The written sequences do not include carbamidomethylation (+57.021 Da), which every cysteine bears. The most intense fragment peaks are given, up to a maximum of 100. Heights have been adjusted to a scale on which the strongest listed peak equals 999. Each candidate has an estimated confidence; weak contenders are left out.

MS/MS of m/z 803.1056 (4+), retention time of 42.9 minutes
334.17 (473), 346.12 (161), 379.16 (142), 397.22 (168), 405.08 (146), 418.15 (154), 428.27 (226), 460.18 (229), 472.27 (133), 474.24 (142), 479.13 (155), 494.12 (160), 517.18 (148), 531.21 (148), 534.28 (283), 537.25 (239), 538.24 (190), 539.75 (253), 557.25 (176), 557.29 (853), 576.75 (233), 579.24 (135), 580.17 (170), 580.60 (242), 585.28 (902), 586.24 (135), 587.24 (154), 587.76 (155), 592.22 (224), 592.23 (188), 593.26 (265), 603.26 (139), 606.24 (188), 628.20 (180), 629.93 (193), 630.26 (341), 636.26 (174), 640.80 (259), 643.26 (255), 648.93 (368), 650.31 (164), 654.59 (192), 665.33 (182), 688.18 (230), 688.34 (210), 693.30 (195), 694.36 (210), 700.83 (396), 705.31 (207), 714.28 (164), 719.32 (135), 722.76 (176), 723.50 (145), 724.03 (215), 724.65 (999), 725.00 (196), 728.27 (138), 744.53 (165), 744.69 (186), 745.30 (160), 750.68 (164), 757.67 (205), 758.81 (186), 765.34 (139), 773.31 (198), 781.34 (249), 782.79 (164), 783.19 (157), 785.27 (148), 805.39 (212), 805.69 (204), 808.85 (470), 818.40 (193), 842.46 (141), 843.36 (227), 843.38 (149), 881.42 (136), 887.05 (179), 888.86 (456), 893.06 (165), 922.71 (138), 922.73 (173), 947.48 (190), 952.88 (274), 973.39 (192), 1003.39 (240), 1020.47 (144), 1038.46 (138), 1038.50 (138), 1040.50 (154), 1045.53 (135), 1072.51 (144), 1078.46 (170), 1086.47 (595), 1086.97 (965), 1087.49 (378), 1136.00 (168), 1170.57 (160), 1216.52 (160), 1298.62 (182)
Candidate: GYILSGTSCVPLGQCGCTEPAGSYHPVGER
Est. probability: 0.90
Monoisotopic mass: 3208.4376 Da
Intensity explained: 34%
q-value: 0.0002
Interpreted peaks:
y5: 557.29
y6: 694.36
y10: 1072.51
y11^2+: 585.28
y15^2+: 808.85
y16^2+: 888.86
y17^2+: 952.88
y20^2+: 1086.47
y20^3+: 724.65
y21^2+: 1136.00
y21^3+: 757.67
b3: 334.17
b5: 534.28
b10: 1038.46
y12-18^2+: 640.80
b10-18: 1020.47
int AGSY: 379.16
int CGCT: 479.13
y20^2+ 13C: 1086.97

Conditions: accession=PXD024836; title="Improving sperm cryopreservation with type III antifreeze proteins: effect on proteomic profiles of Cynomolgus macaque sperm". Experimental condition: organism: Macaca fascicularis; material: sperm. Digestion protease: trypsin. The peptides were measured on timsTOF Pro.